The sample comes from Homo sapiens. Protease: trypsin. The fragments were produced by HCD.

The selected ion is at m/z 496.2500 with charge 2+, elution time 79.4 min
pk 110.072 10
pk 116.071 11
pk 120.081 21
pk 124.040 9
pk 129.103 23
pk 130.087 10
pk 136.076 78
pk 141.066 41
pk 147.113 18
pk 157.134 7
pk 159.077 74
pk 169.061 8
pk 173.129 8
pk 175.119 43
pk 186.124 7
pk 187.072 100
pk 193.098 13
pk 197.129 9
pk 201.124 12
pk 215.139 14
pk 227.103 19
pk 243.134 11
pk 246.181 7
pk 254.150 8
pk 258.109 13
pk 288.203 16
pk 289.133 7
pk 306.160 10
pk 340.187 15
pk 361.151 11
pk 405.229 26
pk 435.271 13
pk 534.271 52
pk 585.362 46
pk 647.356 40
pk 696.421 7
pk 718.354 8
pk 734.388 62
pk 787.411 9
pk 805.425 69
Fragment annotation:
187.07: b2
159.08: a2
805.43: y7
734.39: y6
534.27: y4
175.12: y1
647.36: y5
405.23: y3
215.14: internal-LE-CO
258.11: b3
201.12: internal-SL
243.13: internal-LE
306.16: y2
787.41: y7-H2O
173.13: internal-SL-CO
169.06: b2-H2O
289.13: y2-NH3
Proposed peptides:
#1 GEASLEVMR (almost certain)
Mods: none; Chemical formula: C40H70N12O15S; Calculated monoisotopic mass: 990.4804 Da; Error: +5.1 ppm; Backbone bonds with an ion: 7 of 8; Organism: Homo sapiens